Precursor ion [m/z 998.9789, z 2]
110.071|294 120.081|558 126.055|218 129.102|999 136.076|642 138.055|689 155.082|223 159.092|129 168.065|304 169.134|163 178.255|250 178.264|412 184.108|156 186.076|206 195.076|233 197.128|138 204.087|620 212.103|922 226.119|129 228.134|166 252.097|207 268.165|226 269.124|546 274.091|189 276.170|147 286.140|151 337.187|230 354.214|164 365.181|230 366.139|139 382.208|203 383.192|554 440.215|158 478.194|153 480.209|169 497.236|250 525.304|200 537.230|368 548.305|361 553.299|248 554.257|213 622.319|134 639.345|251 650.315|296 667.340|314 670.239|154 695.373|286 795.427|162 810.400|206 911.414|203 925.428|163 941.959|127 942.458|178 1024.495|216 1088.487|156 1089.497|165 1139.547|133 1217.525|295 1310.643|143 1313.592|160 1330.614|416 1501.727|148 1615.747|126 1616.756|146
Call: NPGLDGIIEYDDFKLNSS - very strong
PTMs: none
Molecular formula: C88H133N21O32
Precursor error: +0.3 ppm
Share of listed intensity explained: 61%
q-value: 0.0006
From protein: Nuclear factor NF-kappa-B p100 subunit (NFKB2, Q00653)
Protein positions: 6-23
Organism: Homo sapiens
Precursor neutral mass: 1995.943 Da
Interpreted peaks:
b2: 212.10
imm Y: 136.08
imm F: 120.08
PGLD internal: 383.19
b3: 269.12
y11: 1330.61
b6-NH3: 537.23
y5: 548.31
b7: 667.34
b7-NH3: 650.32
y10: 1217.53
y6: 695.37
a7: 639.35
b5: 497.24
PGLDGI internal: 553.30
b2-NH3: 195.08
b4-NH3: 365.18
PGL internal: 268.17
PG internal: 155.08
b6: 554.26
b3-NH3: 252.10
y7: 810.40
b4: 382.21
y17++ M+1: 942.46
b5-NH3: 480.21
LN internal: 228.13
y9 M+1: 1089.50
a4: 354.21
y8: 925.43
y11-NH3: 1313.59
PGLDG internal: 440.22
y9: 1088.49
a2: 184.11
GLD internal: 286.14
FK internal: 276.17
y14 M+1: 1616.76
y17++: 941.96
y14: 1615.75

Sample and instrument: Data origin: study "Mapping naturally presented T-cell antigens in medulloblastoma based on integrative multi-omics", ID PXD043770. The analysed material came from Homo sapiens. Experimental condition: material: brain tumor tissue; clinical group: medulloblastoma; extract: HLA class II immunoprecipitation (Tü39 and L243). Protease: none. Spectra from Orbitrap Fusion Lumos, fragmentation method HCD.